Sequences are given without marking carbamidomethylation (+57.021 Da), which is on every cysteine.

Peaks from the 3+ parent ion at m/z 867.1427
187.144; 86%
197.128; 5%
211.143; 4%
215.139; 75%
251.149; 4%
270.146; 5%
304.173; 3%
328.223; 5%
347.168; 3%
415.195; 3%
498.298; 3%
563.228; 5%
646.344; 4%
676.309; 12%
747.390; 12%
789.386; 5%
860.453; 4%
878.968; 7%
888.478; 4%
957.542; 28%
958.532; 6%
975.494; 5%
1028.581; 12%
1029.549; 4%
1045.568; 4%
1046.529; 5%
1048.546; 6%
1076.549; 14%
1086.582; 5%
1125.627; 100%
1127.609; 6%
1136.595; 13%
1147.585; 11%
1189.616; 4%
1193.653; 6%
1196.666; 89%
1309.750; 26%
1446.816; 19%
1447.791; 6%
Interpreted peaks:
y3 +GDR	347.168
y6 +SVL	646.344
y7 +T	747.390
y9 +PL	957.542
y10 +A	1028.581
y11 +P	1125.627
y12 +A	1196.666
y13 +I	1309.750
y14 +H	1446.816
y16++ +YF	878.968
y21++	1136.595
b2 +TL	215.139
b3 +I	328.223
y21-H2O++	1127.609
b2-H2O	197.128
b5-H2O	498.298
a2	187.144
int(PL)	211.143
int(HI)	251.149
int(DYFH)	563.228
ID: TLITSVLDYFHIAPAPLTSVLGDR
Estimated confidence: 99%
Calculated mass: 2598.4057 Da; Share of listed intensity explained: 82%; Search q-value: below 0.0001; From protein: Collagen alpha-5(VI) chain (Col6a5, A6H584); Location: 2343-2366

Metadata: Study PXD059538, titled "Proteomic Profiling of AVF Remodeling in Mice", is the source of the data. The biological material was derived from Mus musculus. Recorded for this sample: material: inferior vena cava tissue; time: postoperative day 7. Cleaved with trypsin. MS instrument: Q Exactive HF.